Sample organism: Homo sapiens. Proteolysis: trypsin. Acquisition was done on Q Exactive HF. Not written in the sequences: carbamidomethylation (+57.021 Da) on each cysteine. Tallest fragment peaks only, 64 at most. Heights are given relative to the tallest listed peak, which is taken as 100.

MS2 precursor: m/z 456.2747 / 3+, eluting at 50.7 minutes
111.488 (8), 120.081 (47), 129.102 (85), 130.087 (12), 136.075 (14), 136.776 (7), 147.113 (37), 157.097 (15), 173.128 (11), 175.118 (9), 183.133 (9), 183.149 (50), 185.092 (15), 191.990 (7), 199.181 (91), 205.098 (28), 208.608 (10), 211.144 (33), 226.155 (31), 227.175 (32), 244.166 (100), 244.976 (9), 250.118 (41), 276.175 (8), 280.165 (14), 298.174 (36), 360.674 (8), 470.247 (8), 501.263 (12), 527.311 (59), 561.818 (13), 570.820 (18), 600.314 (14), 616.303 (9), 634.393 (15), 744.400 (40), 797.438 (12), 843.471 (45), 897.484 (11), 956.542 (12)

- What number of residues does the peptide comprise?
  A total of 12 residues.

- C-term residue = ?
  Lysine (K)

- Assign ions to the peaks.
  147.113  y1 +K
244.166  y2 +P
616.303  y5 +DWA
744.400  y6 +K
843.471  y7 +V
956.542  y8 +L
527.311  y9^2 +P
570.820  y10^2 +S
227.175  b2 +LL
129.102  y1-H2O
130.087  y1-NH3
226.155  y2-H2O
298.174  y3-NH3
561.818  y10-H2O^2
199.181  a2
157.097  int SP-CO
183.149  int PL-CO
185.092  int SP
211.144  int PL

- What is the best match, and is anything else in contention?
  LLSPLVKDWAPK
Chance of being right: 0.99

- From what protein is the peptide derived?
  Phosphopantothenate--cysteine ligase (PPCS, Q9HAB8), residues 213 to 224.

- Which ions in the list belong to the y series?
  y1, y2, y5, y6, y7, y8, y9 and y10.

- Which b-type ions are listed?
  b2.

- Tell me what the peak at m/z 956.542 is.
  What appears at m/z 956.542 is y8, namely the last 8 residues (LVKDWAPK), charge 1+.